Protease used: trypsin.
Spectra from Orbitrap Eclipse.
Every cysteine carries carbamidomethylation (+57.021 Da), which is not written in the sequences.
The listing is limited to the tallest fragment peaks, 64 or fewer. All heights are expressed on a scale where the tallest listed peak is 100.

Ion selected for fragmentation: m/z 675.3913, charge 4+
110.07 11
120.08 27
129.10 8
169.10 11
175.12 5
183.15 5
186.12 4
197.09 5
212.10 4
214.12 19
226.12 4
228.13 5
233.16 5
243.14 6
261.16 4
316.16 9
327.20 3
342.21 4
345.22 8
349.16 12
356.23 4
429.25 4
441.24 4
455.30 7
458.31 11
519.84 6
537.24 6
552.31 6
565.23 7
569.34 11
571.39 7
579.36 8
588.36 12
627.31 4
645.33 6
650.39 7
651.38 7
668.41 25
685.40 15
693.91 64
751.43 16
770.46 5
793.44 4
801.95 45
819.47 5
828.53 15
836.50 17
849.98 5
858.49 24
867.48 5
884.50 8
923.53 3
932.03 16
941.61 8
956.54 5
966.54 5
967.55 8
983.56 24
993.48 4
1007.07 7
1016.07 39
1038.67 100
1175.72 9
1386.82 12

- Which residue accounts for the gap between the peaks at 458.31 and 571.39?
  The difference is 113.08, which corresponds to leucine or isoleucine (L/I), residue mass 113.08.

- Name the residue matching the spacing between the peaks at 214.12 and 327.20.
  A residue mass of 113.08, that of leucine or isoleucine (L/I), matches the observed gap of 113.08.

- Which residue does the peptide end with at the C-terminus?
  R (arginine).

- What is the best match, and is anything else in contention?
  VNLNKVPAFLTDPNHPIGSLLLGLR - 99%

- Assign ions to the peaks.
  110.07 -> immonium H | 120.08 -> immonium F | 169.10 -> int(PA) | 175.12 -> y1 | 186.12 -> a2 | 197.09 -> b2-NH3 | 212.10 -> int(PN) | 214.12 -> b2 | 228.13 -> int(NL) | 233.16 -> int(FL-CO) | 243.14 -> int(NK) | 261.16 -> int(FL) | 316.16 -> int(PAF) | 327.20 -> b3 | 342.21 -> int(NKV) | 345.22 -> y3 | 349.16 -> int(PNH) | 356.23 -> int(LNK) | 429.25 -> int(PAFL) | 441.24 -> b4 | 455.30 -> int(LNKV) | 458.31 -> y4 | 519.84 -> y10^2 | 552.31 -> b5-NH3 | 569.34 -> b5 | 571.39 -> y5 | 579.36 -> y11-H2O^2 | 588.36 -> y11^2 | 645.33 -> int(PAFLTD) | 651.38 -> b6-NH3 | 668.41 -> b6 | 685.40 -> y13-NH3^2 | 693.91 -> y13^2 | 751.43 -> y14^2 | 793.44 -> y15-NH3^2 | 801.95 -> y15^2 | 819.47 -> b8-NH3 | 828.53 -> y8 | 836.50 -> b8 | 849.98 -> y16-NH3^2 | 858.49 -> y16^2 | 932.03 -> y17^2 | 941.61 -> y9 | 966.54 -> b9-NH3 | 967.55 -> y18^2 | 983.56 -> b9 | 1007.07 -> y19-H2O^2 | 1016.07 -> y19^2 | 1038.67 -> y10 | 1175.72 -> y11 | 1386.82 -> y13

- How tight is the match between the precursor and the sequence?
  Calculated m/z 675.3905 implies an error of +1.1 ppm.

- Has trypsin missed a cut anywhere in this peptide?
  1 in total, after K5.

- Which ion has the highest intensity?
  The ion y10 accounts for m/z 1038.67: the last 10 residues (PIGSLLLGLR), charge 1+.

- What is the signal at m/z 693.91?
  mz=693.91; ion=y13^2; description=the last 13 residues (PNHPIGSLLLGLR), charge 2+